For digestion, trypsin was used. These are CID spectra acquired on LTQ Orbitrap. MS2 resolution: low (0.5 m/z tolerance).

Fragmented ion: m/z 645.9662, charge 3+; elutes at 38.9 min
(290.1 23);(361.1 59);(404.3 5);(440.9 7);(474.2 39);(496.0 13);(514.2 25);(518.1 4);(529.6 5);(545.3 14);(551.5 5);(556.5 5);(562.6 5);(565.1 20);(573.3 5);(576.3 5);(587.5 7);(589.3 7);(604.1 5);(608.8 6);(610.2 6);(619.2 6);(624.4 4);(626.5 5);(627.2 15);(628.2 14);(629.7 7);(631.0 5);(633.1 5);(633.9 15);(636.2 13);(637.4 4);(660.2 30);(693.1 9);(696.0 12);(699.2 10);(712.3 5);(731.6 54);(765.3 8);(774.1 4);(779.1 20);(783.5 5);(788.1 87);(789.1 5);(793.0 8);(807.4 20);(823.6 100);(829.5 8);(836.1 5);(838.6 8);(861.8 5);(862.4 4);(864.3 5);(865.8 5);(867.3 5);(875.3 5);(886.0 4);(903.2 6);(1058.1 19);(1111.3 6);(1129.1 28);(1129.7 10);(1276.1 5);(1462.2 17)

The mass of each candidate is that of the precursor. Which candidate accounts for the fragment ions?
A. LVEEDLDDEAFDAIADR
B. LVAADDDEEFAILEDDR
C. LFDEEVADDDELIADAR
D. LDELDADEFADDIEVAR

A, i.e. LVEEDLDDEAFDAIADR. Looking at matched b and y ions, we get 14 for A, 4 for B, 4 for C and 4 for D.

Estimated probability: 99%
Explained peaks: {"y2": 290.1, "y3": 361.1, "y7++": 404.3, "y4": 474.2, "b9++": 529.6, "y5": 545.3, "b10++": 565.1, "y11++": 619.2, "y6": 660.2, "b12++": 696.0, "b6": 699.2, "b13++": 731.6, "b14++": 788.1, "y7": 807.4, "b15++": 823.6, "y15++": 862.4, "b9": 1058.1, "b10-H2O": 1111.3}